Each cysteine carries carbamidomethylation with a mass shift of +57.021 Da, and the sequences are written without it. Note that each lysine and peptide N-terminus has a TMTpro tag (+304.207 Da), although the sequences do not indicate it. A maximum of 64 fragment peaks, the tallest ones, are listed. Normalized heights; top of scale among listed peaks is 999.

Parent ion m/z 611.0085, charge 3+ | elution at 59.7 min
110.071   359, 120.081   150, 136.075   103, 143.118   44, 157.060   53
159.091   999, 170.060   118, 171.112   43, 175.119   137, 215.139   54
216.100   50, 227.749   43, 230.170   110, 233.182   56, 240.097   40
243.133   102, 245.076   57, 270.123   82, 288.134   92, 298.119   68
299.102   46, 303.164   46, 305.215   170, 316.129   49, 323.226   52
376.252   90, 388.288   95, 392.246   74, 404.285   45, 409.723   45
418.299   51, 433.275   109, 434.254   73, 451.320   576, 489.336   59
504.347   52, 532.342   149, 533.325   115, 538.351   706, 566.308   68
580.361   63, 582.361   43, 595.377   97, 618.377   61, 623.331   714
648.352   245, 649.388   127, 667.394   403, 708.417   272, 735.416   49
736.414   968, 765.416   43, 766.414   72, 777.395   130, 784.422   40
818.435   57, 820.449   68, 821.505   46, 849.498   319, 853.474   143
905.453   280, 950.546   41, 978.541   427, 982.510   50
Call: SSSGLLEWESK
Confidence: secure, 99%
Lower-ranked matches: nothing close
Formula: C69[13C]14H133N15[15N]4O26; Theoretical neutral mass: 1830.0020 Da; Protein match: Heterogeneous nuclear ribonucleoprotein L (HNRNPL, P14866); Residues: 542-552; Species: Homo sapiens; Observed mass: 1830.004 Da; Order not shown by the fragments: none
Peak labels:
  143.118 int(GL-CO)
  159.091 W immonium
  171.112 int(GL)
  215.139 int(LE-CO)
  243.133 int(LE)
  288.134 int(EW-CO)
  298.119 int(EW-H2O)
  305.215 whole tag
  316.129 int(EW)
  392.246 b1+
  451.320 y1+
  538.351 y2+
  566.308 b3+
  623.331 b4+
  649.388 y3-H2O+
  667.394 y3+
  708.417 a5+
  736.414 b5+
  821.505 a6+
  849.498 b6+
  853.474 y4+
  950.546 a7+
  978.541 b7+
  982.510 y5+

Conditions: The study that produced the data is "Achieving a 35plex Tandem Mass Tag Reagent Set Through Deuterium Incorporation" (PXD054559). The sample was obtained from Homo sapiens. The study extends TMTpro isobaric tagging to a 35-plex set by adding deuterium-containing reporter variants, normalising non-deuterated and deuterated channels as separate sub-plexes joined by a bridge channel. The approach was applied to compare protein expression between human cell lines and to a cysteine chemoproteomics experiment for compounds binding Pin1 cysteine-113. Conditions of this sample: material: cells. The protein sample was treated with trypsin for digestion. Tandem mass spectra were obtained by HCD.